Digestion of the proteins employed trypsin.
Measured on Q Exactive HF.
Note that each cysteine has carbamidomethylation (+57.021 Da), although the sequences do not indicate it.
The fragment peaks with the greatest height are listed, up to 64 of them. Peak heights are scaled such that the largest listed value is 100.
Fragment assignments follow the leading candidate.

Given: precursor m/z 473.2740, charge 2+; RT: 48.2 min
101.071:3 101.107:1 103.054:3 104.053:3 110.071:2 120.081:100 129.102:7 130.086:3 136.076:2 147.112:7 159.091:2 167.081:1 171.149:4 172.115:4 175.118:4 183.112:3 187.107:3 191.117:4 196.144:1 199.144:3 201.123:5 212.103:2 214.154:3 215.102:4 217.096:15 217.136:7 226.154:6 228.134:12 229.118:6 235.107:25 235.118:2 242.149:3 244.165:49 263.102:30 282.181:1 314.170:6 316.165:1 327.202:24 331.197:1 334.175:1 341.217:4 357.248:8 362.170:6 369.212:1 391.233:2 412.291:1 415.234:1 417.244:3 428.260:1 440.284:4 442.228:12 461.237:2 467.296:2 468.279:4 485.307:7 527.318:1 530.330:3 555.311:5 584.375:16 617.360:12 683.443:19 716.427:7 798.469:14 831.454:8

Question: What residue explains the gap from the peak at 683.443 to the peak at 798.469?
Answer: The interval measures 115.026 and matches aspartate (D), residue mass 115.027.

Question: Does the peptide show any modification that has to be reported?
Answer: None.

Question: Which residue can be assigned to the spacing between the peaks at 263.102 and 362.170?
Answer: The match is valine (V): gap 99.068, residue mass 99.068.

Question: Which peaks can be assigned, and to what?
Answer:
147.11  y1+ +K
244.17  y2+ +P
357.25  y3+ +I
485.31  y4+ +Q
584.38  y5+ +V
683.44  y6+ +V
798.47  y7+ +D
263.10  b2+ +FD
362.17  b3+ +V
461.24  b4+ +V
129.10  y1-H2O+
130.09  y1-NH3+
226.15  y2-H2O+
467.30  y4-H2O+
468.28  y4-NH3+
235.11  a2+
334.18  a3+
171.15  VV-CO internal
187.11  DV-CO internal
199.14  VV internal
214.15  QI-CO internal
215.10  DV internal
228.13  VQ internal
242.15  QI internal
314.17  DVV internal
327.20  VVQ internal
341.22  VQI internal
440.28  VVQI internal
442.23  DVVQ internal
101.07  immonium Q
101.11  immonium K
120.08  immonium F

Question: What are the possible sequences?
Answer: FDVVQIPK
Confidence: 0.99
Also possible: none

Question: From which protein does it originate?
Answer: Serine/threonine-protein kinase 25-like isoform X1 (LOC116299589, A0A6P8I6D4, Actinia tenebrosa), residues 496 to 503 (other genes whose proteins hold it: 2).

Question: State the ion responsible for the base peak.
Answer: You are looking at immonium F at m/z 120.081, which corresponds to the immonium ion of phenylalanine.

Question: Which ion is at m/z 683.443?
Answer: What appears at m/z 683.443 is y6+, namely the last 6 residues (VVQIPK), charge 1+.

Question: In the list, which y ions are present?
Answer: y1, y2, y3, y4, y5, y6 and y7.